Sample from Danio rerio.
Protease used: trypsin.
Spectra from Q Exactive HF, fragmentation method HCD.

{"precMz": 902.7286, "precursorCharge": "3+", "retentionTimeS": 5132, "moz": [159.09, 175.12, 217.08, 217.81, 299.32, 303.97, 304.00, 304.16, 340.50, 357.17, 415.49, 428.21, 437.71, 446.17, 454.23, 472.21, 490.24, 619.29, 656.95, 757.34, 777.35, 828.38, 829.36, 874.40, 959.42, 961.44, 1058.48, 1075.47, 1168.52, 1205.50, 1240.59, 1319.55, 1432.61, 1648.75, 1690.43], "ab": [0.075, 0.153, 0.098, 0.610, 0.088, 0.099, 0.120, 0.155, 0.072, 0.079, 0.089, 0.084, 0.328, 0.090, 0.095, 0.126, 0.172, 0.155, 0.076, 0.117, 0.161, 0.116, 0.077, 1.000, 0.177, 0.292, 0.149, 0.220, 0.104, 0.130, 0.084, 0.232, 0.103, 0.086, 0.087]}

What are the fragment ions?
175.12 [y_1 +R] | 304.16 [y_2 +E] | 490.24 [y_3 +W] | 619.29 [y_4 +E] | 777.35 [y_6 +GT] | 874.40 [y_7 +P] | 437.71 [y_7(2+)] | 961.44 [y_8 +S] | 1075.47 [y_9 +N] | 1319.55 [y_11 +DE] | 357.17 [b_3 +LDQ] | 428.21 [b_4 +A] | 757.34 [b_7 +AEE] | 828.38 [b_8 +A] | 959.42 [b_9 +M] | 1058.48 [b_10 +V] | 472.21 [y_8-18(2+)] | 217.08 [int SE] | 159.09 [W immonium]

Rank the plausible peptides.
LDQAAEEAMVSELDENSPGTEWER
Estimated probability: 99%

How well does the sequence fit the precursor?
The computed m/z is 902.7327; the error is therefore -4.5 ppm.

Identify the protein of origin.
Clathrin light chain (clta, Q6P937), residues 177 to 200.